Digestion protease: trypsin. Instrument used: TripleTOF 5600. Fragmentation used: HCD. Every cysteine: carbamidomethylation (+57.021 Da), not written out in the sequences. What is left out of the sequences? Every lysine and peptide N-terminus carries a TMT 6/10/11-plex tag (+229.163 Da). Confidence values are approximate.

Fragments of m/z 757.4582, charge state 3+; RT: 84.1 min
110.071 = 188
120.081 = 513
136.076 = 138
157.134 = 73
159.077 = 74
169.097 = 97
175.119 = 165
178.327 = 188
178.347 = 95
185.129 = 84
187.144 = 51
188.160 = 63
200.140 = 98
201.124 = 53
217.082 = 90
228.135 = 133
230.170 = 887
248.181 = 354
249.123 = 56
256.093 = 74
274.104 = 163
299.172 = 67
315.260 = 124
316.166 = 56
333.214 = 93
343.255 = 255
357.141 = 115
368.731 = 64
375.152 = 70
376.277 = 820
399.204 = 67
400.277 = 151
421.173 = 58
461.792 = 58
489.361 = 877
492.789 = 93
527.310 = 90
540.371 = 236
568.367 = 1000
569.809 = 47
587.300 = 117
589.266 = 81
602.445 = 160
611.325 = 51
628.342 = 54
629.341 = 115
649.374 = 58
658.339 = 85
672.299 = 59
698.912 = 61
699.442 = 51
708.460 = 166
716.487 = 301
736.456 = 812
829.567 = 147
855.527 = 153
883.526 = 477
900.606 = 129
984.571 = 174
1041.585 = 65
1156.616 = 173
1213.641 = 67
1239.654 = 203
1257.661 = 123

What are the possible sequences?
IGPAPAFTGDTIALNIIK
Conf.: 99%

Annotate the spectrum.
120.081 is imm. F; 157.134 is internal-IA-CO; 159.077 is internal-TG; 169.097 is internal-PA; 185.129 is internal-IA; 200.140 is internal-LN-CO; 217.082 is internal-DT; 228.135 is internal-LN; 230.170 is whole tag; 249.123 is internal-FT; 256.093 is internal-TGD-H2O; 274.104 is internal-TGD; 299.172 is internal-ALN; 315.260 is a1; 316.166 is internal-PAF; 343.255 is b1; 375.152 is internal-TGDT; 376.277 is y1; 400.277 is b2; 421.173 is internal-FTGD; 489.361 is y2; 540.371 is a4; 568.367 is b4; 589.266 is internal-PAFTGD; 602.445 is y3; 708.460 is a6; 716.487 is y4; 736.456 is b6; 829.567 is y5; 855.527 is a7; 883.526 is b7; 900.606 is y6; 984.571 is b8; 1041.585 is b9; 1156.616 is b10; 1239.654 is b11-H2O; 1257.661 is b11

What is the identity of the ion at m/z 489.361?
m/z: 489.361 | Ion: y2 | Description: the last 2 residues (IK), charge 1+

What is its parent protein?
Fibulin-2 (FBLN2, P98095), residues 1106 to 1123.

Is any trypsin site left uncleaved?
None were missed.

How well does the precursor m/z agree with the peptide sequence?
The deviation from the calculated m/z of 757.4557 is +3.4 ppm.